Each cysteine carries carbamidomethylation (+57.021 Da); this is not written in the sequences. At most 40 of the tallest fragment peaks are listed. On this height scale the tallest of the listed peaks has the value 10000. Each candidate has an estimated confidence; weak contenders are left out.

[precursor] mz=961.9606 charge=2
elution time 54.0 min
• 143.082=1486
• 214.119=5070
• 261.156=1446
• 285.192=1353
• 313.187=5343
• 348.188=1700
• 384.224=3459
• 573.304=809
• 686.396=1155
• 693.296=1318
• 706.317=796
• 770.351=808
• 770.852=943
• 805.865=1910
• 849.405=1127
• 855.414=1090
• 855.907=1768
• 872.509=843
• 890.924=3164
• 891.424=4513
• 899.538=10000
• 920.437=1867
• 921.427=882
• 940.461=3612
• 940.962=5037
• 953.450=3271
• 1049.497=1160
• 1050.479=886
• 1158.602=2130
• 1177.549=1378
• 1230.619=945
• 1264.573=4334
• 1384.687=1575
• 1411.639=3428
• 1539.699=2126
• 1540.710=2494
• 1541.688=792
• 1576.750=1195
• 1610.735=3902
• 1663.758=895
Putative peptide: [Carbamyl]-VAVAQFSQEARCGGASGGK, almost certain
Monoisotopic mass: 1921.9065 Da; Residues whose order the peaks leave open: Q8-E9, C12-A15, G17-K19
Fragment ions:
ion	m/z
y3	261.156
y4	348.188
y8	693.296
y9	849.405
y10	920.437
y12	1177.549
y13	1264.573
y14	1411.639
y14(2+)	706.317
y15	1539.699
y15(2+)	770.351
y16	1610.735
y16(2+)	805.865
y18(2+)	890.924
b1	143.082
b2	214.119
b3	313.187
b4	384.224
b11	1230.619
a3	285.192
precursor-NH3(2+)	953.450
y15(2+)+i	770.852
y18(2+)+i	891.424
y15+i	1540.710

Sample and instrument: This one is from Homo sapiens. Conditions of this sample: strain: U2OS; treatment: hydroxyurea; time: 2 h; extract: His10-SUMO-2 conjugate purification (denaturing). Protease: trypsin. The experiment used HCD for fragmentation.